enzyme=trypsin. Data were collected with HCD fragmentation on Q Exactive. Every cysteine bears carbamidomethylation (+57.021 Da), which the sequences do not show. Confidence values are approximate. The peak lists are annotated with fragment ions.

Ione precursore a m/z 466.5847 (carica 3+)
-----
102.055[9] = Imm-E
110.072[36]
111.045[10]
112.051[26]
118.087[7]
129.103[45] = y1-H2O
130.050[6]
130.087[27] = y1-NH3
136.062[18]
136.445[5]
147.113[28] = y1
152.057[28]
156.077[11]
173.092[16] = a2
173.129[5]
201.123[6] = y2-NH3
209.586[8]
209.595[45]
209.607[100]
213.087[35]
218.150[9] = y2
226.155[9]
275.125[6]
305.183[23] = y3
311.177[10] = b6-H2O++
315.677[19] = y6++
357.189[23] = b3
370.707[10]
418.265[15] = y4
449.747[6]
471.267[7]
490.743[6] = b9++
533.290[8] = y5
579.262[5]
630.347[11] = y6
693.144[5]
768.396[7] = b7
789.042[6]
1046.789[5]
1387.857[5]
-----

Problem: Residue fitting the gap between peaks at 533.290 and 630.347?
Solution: A gap of 97.057 fits proline (P), residue mass 97.053.

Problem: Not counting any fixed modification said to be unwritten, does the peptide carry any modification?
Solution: Negative.

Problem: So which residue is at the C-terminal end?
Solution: Lysine, written K.

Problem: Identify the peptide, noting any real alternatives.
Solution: AERPKGEPDISAK
How sure: high

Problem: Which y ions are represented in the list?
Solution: y1, y2, y3, y4, y5 and y6.

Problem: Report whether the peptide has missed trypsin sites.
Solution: Missed cleavages: 1; C-terminal to K5.

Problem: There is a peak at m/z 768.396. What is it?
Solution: m/z 768.396, ion b7, the first 7 residues (AERPKGE), charge 1+.